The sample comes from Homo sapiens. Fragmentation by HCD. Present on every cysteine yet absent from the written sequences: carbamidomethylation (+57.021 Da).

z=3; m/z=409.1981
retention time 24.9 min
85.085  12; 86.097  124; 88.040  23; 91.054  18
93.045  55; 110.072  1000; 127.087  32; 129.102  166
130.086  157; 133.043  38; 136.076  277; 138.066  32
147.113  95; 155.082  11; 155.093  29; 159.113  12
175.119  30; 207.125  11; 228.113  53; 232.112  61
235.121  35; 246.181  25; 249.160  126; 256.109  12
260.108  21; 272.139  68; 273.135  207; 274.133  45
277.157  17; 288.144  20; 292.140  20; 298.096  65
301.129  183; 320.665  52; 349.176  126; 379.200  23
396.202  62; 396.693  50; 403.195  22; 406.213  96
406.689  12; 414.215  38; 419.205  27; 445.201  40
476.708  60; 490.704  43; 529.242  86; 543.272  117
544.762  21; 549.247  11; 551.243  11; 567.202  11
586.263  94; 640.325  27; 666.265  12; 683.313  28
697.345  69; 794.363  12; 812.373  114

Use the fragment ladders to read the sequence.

The precursor at m/z 409.1981 with charge 3+ has a neutral mass of 1224.572 Da.

y series, read from the C-terminus, beginning at water plus a proton (19.018):
y1 147.113: +128.095 = K
y2 246.181: +99.068 = V
y3 406.213: +160.032 = C(+57.02)
y4 543.272: +137.059 = H
y5 640.325: +97.053 = P
y6 697.345: +57.020 = G
y7 812.373: +115.028 = D
Gap from the last y ion to MH+: 413.21 = an open gap

b fragments, read from the N-terminus, starting with one proton (1.007):
b2 301.129: +300.122 = a gap that could be H + Y, or N + W
b3 414.215: +113.086 = L/I
b4 529.242: +115.027 = D
b5 586.263: +57.021 = G
b6 683.313: +97.050 = P

Sequence with mass gaps: <300.122>LDGPHCVK. L stands for leucine or isoleucine, which have the same mass.

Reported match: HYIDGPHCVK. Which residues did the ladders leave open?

300.122 = HY (calculated 300.122)
Its calculated mass is 1224.571 Da, and the precursor gives 1224.572.

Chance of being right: 0.99
Ion assignments:
- 86.10: L/I immonium
- 88.04: D immonium
- 110.07: H immonium
- 127.09: internal GP-CO
- 129.10: y1-H2O+
- 130.09: y1-NH3+
- 133.04: C(cam) immonium
- 136.08: Y immonium
- 147.11: y1+
- 155.08: internal GP
- 207.13: internal PH-CO
- 232.11: internal CV-CO
- 235.12: internal PH
- 246.18: y2+
- 249.16: internal YI-CO
- 260.11: internal CV
- 272.14: y4++
- 273.14: a2+
- 277.16: internal YI
- 292.14: internal GPH
- 298.10: internal HC
- 301.13: b2+
- 320.67: y5++
- 349.18: y6++
- 396.20: b3-H2O+
- 403.20: prec-H2O+++
- 406.21: y3+
- 406.69: y7++
- 414.22: b3+
- 490.70: b8++
- 529.24: b4+
- 543.27: y4+
- 544.76: y9++
- 586.26: b5+
- 640.33: y5+
- 683.31: b6+
- 697.35: y6+
- 794.36: y7-H2O+
- 812.37: y7+